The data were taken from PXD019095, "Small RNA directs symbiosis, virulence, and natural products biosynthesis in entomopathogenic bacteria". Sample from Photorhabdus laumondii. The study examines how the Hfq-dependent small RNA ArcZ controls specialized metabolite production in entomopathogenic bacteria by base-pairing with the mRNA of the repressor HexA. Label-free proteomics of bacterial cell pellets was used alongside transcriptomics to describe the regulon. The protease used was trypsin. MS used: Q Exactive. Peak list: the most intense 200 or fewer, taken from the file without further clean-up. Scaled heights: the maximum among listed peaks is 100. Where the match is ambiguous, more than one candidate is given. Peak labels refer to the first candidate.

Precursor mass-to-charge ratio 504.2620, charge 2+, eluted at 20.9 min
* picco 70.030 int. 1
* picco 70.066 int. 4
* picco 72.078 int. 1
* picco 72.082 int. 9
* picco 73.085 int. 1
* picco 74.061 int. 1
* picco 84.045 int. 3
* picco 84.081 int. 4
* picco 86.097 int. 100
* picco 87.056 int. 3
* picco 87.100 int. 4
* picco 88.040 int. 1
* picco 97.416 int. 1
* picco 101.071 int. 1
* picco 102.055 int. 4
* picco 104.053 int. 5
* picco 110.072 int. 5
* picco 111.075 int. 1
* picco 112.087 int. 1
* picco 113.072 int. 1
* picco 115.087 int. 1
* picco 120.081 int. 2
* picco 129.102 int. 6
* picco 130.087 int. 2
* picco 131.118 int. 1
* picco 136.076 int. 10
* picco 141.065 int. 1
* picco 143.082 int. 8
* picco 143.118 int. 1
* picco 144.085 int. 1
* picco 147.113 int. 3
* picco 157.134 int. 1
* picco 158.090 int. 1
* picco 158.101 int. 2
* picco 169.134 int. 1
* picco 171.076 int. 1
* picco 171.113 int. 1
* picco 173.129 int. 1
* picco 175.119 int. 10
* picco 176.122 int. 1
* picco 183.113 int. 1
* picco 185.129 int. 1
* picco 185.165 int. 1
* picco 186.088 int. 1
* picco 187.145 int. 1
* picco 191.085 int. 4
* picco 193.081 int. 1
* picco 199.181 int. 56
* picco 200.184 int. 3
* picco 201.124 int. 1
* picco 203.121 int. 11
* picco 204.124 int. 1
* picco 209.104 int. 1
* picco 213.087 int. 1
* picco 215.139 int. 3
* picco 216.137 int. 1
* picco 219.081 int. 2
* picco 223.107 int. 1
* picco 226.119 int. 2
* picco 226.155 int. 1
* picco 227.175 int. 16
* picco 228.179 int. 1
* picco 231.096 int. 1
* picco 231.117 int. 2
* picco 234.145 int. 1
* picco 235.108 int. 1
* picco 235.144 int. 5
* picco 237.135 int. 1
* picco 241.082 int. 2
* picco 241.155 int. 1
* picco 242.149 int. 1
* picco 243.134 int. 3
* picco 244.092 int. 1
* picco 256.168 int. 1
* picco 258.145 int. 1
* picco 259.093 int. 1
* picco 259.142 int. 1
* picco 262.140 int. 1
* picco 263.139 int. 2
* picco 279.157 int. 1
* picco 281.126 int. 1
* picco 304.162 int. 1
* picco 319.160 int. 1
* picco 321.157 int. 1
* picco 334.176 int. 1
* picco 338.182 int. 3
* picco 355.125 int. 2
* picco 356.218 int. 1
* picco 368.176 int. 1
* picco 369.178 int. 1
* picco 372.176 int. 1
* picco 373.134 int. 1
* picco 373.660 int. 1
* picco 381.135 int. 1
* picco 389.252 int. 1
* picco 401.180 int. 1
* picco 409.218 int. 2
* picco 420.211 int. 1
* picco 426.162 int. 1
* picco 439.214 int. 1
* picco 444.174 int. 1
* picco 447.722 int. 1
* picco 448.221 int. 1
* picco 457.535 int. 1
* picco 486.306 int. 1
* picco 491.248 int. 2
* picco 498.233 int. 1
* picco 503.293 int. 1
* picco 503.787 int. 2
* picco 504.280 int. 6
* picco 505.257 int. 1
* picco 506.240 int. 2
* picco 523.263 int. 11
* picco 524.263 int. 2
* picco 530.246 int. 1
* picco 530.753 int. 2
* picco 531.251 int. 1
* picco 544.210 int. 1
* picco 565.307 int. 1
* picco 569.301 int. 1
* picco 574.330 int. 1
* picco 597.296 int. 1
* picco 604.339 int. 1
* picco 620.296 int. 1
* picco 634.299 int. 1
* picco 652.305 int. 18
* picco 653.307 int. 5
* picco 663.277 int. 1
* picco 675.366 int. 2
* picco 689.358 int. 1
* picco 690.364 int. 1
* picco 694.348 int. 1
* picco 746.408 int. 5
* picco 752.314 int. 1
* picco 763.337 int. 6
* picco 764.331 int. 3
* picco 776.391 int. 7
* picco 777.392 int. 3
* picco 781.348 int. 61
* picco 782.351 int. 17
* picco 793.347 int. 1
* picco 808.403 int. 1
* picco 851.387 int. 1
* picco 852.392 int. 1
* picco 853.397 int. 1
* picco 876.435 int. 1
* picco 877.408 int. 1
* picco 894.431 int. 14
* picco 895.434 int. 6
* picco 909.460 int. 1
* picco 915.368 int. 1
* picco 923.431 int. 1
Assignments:
y1+ +R 175.119
y2+ +Y 338.182
y3+ +A 409.218
y4+ +N 523.263
y5+ +E 652.305
y6+ +E 781.348
y7+ +L 894.431
y7++ 447.722
b2+ +LL 227.175
b3+ +E 356.218
y1-NH3+ 158.090
y2-NH3+ 321.157
y4-H2O+ 505.257
y4-NH3+ 506.240
y5-H2O+ 634.299
y6-H2O+ 763.337
y7-NH3+ 877.408
a2+ 199.181
internal NA 186.088
internal LE-CO 215.139
internal EE-CO 231.096
internal AY 235.108
internal EE-H2O 241.082
internal LE 243.134
internal EN 244.092
internal EE 259.093
internal EEN-H2O 355.125
internal LEE 372.176
internal EEN 373.134
internal EENA 444.174
Imm-E-H2O 84.045
Imm-L/I 86.097
Imm-N 87.056
Imm-E 102.055
Imm-R-NH3 112.087
Imm-Y 136.076
Imm-L/I iso1 87.100
y1+ iso1 176.122
a2+ iso1 200.184
b2+ iso1 228.179
y7++ iso1 448.221
y4+ iso1 524.263
y5+ iso1 653.307
y6-H2O+ iso1 764.331
y6+ iso1 782.351
Proposed peptides:
1. LLEENAYR | near certain, 99%
Mods: none
Calculated monoisotopic mass: 1006.5084 Da
Precursor error: +1.1 ppm
Share of listed intensity explained: 70%
Bond coverage: 7 of 7
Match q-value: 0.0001
Source protein: Baseplate assembly protein (GPY51_16940, A0A6L9JV08)
Residues: 57-64
Order not shown by the fragments: none
Apparently also in the isolation window: LSNEGFVSR, charge 2, m/z 504.76; its peaks: b2+ 201.124, y5+ 565.307, y6+ 694.348, y7+ 808.403, y8+ 895.434